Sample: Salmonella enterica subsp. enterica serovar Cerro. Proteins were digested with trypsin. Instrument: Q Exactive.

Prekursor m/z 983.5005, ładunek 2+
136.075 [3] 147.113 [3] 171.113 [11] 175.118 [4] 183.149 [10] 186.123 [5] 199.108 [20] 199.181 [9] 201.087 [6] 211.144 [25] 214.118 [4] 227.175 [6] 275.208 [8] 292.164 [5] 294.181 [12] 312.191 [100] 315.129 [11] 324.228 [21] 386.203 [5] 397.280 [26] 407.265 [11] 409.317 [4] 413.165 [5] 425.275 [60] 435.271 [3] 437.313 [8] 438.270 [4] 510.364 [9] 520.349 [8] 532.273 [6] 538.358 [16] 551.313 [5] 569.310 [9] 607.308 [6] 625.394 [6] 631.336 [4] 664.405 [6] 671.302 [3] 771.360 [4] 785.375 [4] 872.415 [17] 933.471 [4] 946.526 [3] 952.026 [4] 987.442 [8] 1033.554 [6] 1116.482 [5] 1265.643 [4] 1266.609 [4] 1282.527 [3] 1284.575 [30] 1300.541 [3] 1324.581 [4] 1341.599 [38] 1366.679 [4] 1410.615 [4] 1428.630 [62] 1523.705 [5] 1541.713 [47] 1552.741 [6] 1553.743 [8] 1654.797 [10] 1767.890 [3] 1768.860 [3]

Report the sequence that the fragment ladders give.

With a charge of 2+, the precursor at m/z 983.5005 amounts to 1964.986 Da as a neutral molecule.

The y-ion series, read from the C-terminus, with a start of 19.018 (water plus a proton):
y1 147.113: +128.095 = K
y2 275.208: +128.095 = K
y3 438.270: +163.062 = Y
y4 569.310: +131.040 = M
y ion 872.415: +303.105 = a gap (residues unknown)
y ion 987.442: +115.027 = D
y ion 1116.482: +129.040 = E
y ion 1284.575: +168.093 = perhaps A + P (order unknown)
y ion 1341.599: +57.024 = G
y ion 1428.630: +87.031 = S
y ion 1541.713: +113.083 = L/I
y ion 1654.797: +113.084 = L/I
y ion 1767.890: +113.093 = L/I
Going from the last y ion to the whole peptide (MH+): 198.10 = perhaps P + T (order unknown)

Here is the b series, read from the N-terminus and starting from a proton (1.007):
b2 199.108: +198.101 = perhaps P + T (order unknown)
b3 312.191: +113.083 = L/I
b4 425.275: +113.084 = L/I
b5 538.358: +113.083 = L/I
b6 625.394: +87.036 = S

Together the steps give [198.101 Da]LLLSG[168.093 Da]ED[303.105 Da]MYKK, with each open stretch written as its mass. L is written for L/I.

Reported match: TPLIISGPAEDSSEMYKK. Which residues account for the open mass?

- TP: calculated 198.100, observed 198.101
- PA: calculated 168.090, observed 168.093
- SSE: calculated 303.107, observed 303.105
Peptide mass: 1964.976 Da (calculated).

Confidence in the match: 0.90
Annotation: 136.075 -> imm(Y); 147.113 -> y1; 171.113 -> a2; 183.149 -> int PL-CO; 199.108 -> b2; 199.181 -> int LI-CO; 211.144 -> int PL; 227.175 -> int LI; 275.208 -> y2; 292.164 -> int YK; 294.181 -> b3-H2O; 312.191 -> b3; 324.228 -> int PLI; 397.280 -> a4; 407.265 -> b4-H2O; 413.165 -> int PAED; 425.275 -> b4; 437.313 -> int PLII; 438.270 -> y3; 510.364 -> a5; 520.349 -> b5-H2O; 538.358 -> b5; 569.310 -> y4; 625.394 -> b6; 664.405 -> b7-H2O; 671.302 -> y12²⁺; 771.360 -> y14²⁺; 872.415 -> y7; 987.442 -> y8; 1116.482 -> y9; 1284.575 -> y11; 1324.581 -> y12-NH3; 1341.599 -> y12; 1410.615 -> y13-H2O; 1428.630 -> y13; 1523.705 -> y14-H2O; 1541.713 -> y14; 1654.797 -> y15; 1767.890 -> y16
Probable co-eluting peptide: AENVGETTMSTTLVNGDVK (2+), giving 201.087 -> b2; 315.129 -> b3; 532.273 -> y5; 631.336 -> y6; 1033.554 -> y10; 1265.643 -> y12; 1366.679 -> y13; 1552.741 -> y15